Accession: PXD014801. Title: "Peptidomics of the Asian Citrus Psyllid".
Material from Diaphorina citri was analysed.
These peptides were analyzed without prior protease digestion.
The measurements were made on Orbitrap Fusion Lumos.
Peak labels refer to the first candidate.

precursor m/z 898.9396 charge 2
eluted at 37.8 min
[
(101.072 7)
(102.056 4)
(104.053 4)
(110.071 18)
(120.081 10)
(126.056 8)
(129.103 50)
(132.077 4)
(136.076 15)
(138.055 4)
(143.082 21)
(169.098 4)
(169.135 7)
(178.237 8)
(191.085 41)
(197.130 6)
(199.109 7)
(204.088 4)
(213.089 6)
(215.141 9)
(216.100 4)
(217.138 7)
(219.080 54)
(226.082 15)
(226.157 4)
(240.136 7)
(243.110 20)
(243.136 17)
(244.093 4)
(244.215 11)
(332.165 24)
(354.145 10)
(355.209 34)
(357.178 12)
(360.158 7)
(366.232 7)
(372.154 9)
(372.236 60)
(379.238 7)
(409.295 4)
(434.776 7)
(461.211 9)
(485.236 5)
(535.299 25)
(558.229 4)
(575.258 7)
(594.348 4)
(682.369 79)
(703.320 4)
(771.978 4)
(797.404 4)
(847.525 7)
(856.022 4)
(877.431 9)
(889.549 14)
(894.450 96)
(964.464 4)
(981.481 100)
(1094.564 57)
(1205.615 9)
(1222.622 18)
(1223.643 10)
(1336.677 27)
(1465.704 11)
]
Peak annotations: 372.236 y3; 535.299 y4; 682.369 y5; 797.404 y6; 894.450 y7; 981.481 y8; 1094.564 y9; 1222.622 y10; 1336.677 y11; 1465.704 y12; 219.080 b2; 332.165 b3; 461.211 b4; 575.258 b5; 703.320 b6; 355.209 y3-NH3; 877.431 y7-NH3; 964.464 y8-NH3; 1205.615 y10-NH3; 558.229 b5-NH3; 191.085 a2; 199.109 internal PT; 213.089 internal PD; 215.141 internal LE-CO; 216.100 internal EN-CO; 226.082 internal EN-H2O; 243.110 internal NQ; 243.136 internal LE; 244.093 internal EN; 357.178 internal LEN; 360.158 internal PDF; 372.154 internal ENQ; 485.236 internal LENQ; 101.072 imm Q; 102.056 imm E; 104.053 imm M; 120.081 imm F; 136.076 imm Y
Best match: SMLENQLSPDFYPTR-(amid) - 0.99
PTMs: amidation on the C-terminus; Chemical formula: C79H121N21O25S; Monoisotopic mass: 1795.8563 Da; Precursor mass error: +4.6 ppm; Measured neutral mass: 1795.865 Da; Residues whose order the peaks leave open: S1-M2, P13-R15